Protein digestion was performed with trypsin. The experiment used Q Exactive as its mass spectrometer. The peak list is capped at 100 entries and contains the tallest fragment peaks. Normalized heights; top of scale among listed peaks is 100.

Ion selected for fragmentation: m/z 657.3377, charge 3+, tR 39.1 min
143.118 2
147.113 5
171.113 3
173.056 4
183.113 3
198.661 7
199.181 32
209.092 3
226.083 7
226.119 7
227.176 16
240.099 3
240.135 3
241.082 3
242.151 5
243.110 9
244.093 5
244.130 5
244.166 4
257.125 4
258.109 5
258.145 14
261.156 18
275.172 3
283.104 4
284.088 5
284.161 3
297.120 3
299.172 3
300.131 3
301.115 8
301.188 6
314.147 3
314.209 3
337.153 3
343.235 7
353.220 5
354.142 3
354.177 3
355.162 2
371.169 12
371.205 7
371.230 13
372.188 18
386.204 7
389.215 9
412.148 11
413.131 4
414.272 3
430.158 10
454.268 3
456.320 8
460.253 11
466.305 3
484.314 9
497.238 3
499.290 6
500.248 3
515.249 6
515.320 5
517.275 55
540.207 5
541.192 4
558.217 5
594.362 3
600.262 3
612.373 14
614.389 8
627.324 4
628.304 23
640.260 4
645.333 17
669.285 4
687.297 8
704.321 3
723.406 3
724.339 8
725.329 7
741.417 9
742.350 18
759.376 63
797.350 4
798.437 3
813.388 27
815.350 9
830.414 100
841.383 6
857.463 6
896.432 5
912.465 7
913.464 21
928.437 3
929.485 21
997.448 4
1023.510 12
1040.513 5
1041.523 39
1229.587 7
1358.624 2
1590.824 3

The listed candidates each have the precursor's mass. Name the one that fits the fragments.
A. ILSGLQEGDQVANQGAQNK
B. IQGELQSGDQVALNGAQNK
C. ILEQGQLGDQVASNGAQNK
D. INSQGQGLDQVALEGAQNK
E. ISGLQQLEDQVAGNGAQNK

ILSGLQEGDQVANQGAQNK, listed as A. b and y ions with a match: 20 for A, 8 for B, 6 for C, 7 for D and 9 for E.

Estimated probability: 0.99
Peak labels: y(1) = 147.113, y(2) = 261.156, y(3) = 389.215, y(4) = 460.253, y(5) = 517.275, y(6) = 645.333, y(7) = 759.376, y(8) = 830.414, y(9) = 929.485, y(12) = 1229.587, y(13) = 1358.624, b(2) = 227.176, b(3) = 314.209, b(4) = 371.230, b(5) = 484.314, b(6) = 612.373, b(7) = 741.417, b(8) = 798.437, b(9) = 913.464, b(10) = 1041.523, y(2)-NH3 = 244.130, y(3)-H2O = 371.205, y(3)-NH3 = 372.188, y(5)-NH3 = 500.248, y(6)-NH3 = 628.304, y(7)-NH3 = 742.350, y(8)-NH3 = 813.388, y(10)-NH3 = 1040.513, b(4)-H2O = 353.220, b(5)-H2O = 466.305, b(6)-H2O = 594.362, b(7)-H2O = 723.406, b(9)-NH3 = 896.432, b(10)-H2O = 1023.510, a(2) = 199.181, a(4) = 343.235, a(5) = 456.320, internal GL-CO = 143.118, internal GL = 171.113, internal GD = 173.056, internal QE-H2O = 240.099, internal LSG-H2O = 240.135, internal LQ = 242.151, internal NQ = 243.110, internal DQ = 244.093, internal QGA = 257.125, internal QE = 258.109, internal LSG = 258.145, internal GLQ = 299.172, internal NQG = 300.131, internal GDQ = 301.115, internal ANQ = 314.147, internal ANQG = 371.169, internal SGLQ = 386.204, internal QEGD = 430.158